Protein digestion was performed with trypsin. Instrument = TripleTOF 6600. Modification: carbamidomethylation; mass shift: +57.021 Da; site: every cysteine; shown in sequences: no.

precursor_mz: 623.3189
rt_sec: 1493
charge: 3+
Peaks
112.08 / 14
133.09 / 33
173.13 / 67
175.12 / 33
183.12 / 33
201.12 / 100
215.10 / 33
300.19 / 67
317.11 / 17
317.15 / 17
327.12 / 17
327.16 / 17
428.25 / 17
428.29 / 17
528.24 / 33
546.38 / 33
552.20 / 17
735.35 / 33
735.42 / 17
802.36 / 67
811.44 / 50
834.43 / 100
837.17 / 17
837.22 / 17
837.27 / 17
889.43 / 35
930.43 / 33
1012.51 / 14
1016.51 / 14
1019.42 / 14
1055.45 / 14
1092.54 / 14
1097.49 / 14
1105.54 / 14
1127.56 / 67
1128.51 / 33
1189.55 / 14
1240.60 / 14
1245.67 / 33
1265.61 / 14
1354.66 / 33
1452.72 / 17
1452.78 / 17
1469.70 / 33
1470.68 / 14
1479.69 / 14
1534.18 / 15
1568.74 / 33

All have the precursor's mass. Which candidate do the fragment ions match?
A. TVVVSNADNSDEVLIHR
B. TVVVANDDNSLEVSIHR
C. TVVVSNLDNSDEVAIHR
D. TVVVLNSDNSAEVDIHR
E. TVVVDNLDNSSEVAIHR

Candidate E. b and y ions matched in the spectrum: 7 for A, 7 for B, 7 for C, 7 for D and 11 for E.

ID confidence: 99%
Identified fragments:
ion	m/z
y1	175.12
y7	811.44
y9	1012.51
y10	1127.56
y12	1354.66
y13	1469.70
y13²⁺	735.35
y14	1568.74
y15²⁺	834.43
b2	201.12
b3	300.19
a2	173.13
int VD	215.10